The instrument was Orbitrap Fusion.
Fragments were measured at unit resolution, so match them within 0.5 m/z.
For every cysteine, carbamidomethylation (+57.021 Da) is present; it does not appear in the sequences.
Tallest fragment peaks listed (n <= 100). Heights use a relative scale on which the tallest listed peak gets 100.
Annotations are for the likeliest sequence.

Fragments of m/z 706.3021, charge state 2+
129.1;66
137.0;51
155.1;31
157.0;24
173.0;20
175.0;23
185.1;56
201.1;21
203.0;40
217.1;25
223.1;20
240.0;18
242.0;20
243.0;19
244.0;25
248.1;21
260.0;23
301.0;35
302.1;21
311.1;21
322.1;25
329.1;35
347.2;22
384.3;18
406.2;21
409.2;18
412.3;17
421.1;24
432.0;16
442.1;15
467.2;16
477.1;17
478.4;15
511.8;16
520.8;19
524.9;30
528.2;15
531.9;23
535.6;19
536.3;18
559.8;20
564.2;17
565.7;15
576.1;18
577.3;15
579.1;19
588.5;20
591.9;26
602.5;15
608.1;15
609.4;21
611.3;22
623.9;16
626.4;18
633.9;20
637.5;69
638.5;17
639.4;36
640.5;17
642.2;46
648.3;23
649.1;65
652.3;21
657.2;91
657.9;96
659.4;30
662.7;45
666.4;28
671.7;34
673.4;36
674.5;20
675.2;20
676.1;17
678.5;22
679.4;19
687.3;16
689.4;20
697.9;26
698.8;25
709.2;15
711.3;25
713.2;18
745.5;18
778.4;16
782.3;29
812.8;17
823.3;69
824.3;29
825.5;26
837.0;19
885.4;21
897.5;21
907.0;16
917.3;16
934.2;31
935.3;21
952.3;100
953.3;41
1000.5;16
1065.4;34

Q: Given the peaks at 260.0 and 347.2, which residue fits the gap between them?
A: The spacing comes out at 87.2. That corresponds to serine (S), residue mass 87.0.

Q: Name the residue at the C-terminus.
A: Arginine, i.e. R.

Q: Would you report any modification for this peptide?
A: Affirmative: a heavy SILAC label on R13.

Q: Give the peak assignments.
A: 175.0 is a_2; 185.1 is y_1; 203.0 is b_2; 242.0 is b_3-H2O; 260.0 is b_3; 322.1 is y_2; 329.1 is b_4-H2O; 347.2 is b_4; 412.3 is y_7++; 421.1 is y_3; 442.1 is b_5-H2O; 662.7 is y_12++; 823.3 is y_7; 824.3 is y_7 isotope; 952.3 is y_8; 953.3 is y_8 isotope; 1065.4 is y_9

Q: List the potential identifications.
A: SDGSLEDGDDVHR(+10.01) [99%]